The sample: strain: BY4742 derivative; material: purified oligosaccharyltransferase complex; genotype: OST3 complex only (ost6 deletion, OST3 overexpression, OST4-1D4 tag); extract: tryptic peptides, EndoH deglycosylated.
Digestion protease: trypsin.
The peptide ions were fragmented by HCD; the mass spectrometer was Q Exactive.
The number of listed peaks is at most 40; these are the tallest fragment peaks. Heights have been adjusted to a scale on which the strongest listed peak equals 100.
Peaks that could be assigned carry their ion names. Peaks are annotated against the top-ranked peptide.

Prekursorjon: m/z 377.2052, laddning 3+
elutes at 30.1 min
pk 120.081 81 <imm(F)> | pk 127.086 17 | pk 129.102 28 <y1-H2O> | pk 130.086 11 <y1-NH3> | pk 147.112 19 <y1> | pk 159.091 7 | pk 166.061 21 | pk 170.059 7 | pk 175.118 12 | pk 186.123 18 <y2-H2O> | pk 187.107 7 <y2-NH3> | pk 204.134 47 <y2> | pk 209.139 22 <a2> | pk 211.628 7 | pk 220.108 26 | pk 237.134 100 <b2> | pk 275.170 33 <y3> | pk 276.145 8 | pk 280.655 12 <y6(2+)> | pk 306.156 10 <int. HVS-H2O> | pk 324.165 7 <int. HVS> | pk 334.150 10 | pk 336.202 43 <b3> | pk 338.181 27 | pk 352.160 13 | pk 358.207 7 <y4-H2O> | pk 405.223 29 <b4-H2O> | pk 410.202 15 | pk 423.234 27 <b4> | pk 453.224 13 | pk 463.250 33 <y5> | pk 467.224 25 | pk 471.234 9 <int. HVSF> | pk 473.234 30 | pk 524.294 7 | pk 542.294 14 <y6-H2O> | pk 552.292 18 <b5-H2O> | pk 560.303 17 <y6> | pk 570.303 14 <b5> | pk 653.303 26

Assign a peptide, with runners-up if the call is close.
VHVSFPSTAGK
Estimated probability: 99%

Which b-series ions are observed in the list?
b2, b3, b4 and b5.

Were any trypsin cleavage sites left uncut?
None.

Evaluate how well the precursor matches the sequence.
Expected m/z 377.2049; deviation +0.9 ppm.